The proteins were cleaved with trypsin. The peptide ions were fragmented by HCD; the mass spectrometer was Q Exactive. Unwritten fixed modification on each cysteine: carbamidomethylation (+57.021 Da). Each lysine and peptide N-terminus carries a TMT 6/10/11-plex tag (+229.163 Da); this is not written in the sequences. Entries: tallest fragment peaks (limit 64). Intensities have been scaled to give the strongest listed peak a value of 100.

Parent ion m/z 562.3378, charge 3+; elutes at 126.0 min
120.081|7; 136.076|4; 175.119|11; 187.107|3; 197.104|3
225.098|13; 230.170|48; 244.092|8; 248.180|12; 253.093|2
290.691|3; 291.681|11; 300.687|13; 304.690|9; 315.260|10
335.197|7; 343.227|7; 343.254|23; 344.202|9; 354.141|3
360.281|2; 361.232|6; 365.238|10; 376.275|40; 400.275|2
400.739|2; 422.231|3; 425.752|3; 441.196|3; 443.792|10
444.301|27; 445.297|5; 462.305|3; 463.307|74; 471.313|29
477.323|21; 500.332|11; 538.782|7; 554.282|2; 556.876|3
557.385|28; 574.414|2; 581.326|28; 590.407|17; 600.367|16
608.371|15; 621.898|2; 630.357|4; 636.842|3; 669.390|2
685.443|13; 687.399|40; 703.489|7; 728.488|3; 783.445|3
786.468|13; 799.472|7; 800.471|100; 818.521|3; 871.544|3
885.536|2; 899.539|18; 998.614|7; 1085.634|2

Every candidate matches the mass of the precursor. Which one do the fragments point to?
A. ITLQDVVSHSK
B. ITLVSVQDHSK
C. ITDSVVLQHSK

Best fit: A

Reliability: 99%
Annotation: 187.107 internal-VS | 197.104 internal-SH-CO | 225.098 internal-SH | 230.170 cleaved tag | 244.092 internal-QD | 291.681 y(3)-H2O++ | 300.687 y(3)++ | 315.260 a(1) | 335.197 y(4)-H2O++ | 343.254 b(1) | 344.202 y(4)++ | 376.275 y(1) | 444.301 b(2) | 445.297 y(2)-H2O | 463.307 y(2) | 557.385 b(3) | 600.367 y(3) | 669.390 y(4)-H2O | 685.443 b(4) | 687.399 y(4) | 783.445 b(5)-NH3 | 786.468 y(5) | 800.471 b(5) | 871.544 a(6) | 885.536 y(6) | 899.539 b(6) | 998.614 b(7) | 1085.634 b(8)